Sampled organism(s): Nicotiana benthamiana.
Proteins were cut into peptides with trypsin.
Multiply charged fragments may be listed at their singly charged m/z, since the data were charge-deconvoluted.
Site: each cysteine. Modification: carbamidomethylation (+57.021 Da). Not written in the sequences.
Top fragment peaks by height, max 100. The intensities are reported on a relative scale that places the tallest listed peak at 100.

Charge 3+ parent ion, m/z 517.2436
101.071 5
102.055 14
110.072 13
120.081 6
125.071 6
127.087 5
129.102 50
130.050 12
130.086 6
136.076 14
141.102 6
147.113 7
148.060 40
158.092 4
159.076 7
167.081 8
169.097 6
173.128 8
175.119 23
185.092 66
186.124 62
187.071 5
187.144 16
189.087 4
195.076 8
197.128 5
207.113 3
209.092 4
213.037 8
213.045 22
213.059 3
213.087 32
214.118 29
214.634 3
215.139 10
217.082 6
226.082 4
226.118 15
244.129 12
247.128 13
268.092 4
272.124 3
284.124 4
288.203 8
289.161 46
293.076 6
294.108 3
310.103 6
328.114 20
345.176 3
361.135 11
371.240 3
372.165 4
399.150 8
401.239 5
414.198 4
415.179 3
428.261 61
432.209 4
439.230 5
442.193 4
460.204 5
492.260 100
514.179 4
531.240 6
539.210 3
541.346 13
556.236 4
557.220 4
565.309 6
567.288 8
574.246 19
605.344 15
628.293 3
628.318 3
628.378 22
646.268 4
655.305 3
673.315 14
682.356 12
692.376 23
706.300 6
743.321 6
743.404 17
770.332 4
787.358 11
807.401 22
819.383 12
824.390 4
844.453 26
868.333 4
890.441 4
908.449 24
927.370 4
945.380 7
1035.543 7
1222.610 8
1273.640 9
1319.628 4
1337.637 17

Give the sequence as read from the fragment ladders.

For the precursor at m/z 517.2436 in charge state 3+, the neutral mass is 1548.709 Da.

Reading the y ions from the C-terminus, with water plus a proton (19.018) as the start:
y1 175.119: +156.101 = R
y2 288.203: +113.084 = L/I
y4 492.260: +204.057 = a gap, perhaps G + M(+15.99)
y5 605.344: +113.084 = L/I
y6 692.376: +87.032 = S
y7 807.401: +115.025 = D
y8 908.449: +101.048 = T
y 1222.610: +314.161 = a gap, perhaps K + W
y 1337.637: +115.027 = D
Whole peptide (MH+) minus the last y ion: 212.08 = a gap, perhaps D + P

Beginning at a proton (1.007), read the b ions from the N-terminus:
b2 213.087: +212.080 = a gap, perhaps D + P
b3 328.114: +115.027 = D
b4 399.150: +71.036 = A
b5 514.179: +115.029 = D
b7 743.321: +229.142 = a gap, perhaps K + T
b9 945.380: +202.059 = a gap, perhaps A + M, or D + S

Across the two ladders, b 514.179 to the complement of y 908.449: 128.10 = K

Reading, N- to C-terminus: [212.080 Da]DADKTDSL[204.057 Da]LR (unresolved stretches are given as masses). Read L as L or I.

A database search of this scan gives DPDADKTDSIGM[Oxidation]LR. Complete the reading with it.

Gap 212.080 -> DP (212.080)
Gap 204.057 -> GM[Oxidation] (204.057)
Total: 1548.709 Da calculated, 1548.709 Da from the precursor.

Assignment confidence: high, 99%
Labelled peaks: 158.092 (y1-NH3), 175.119 (y1), 185.092 (a2), 195.076 (b2-H2O), 213.087 (b2), 284.124 (int PDA), 288.203 (y2), 310.103 (b3-H2O), 328.114 (b3), 345.176 (int DKT), 371.240 (y3-CH4SO), 372.165 (b7²⁺), 399.150 (b4), 428.261 (y4-CH4SO), 432.209 (int KTDS), 460.204 (int DKTD), 492.260 (y4), 514.179 (b5), 541.346 (y5-CH4SO), 567.288 (y10-H2O²⁺), 605.344 (y5), 628.293 (int PDADKT), 628.378 (y6-CH4SO), 692.376 (y6), 743.321 (b7), 743.404 (y7-CH4SO), 807.401 (y7), 844.453 (y8-CH4SO), 890.441 (y8-H2O), 908.449 (y8), 927.370 (b9-H2O), 945.380 (b9), 1222.610 (y11), 1273.640 (y12-CH4SO), 1319.628 (y12-H2O), 1337.637 (y12)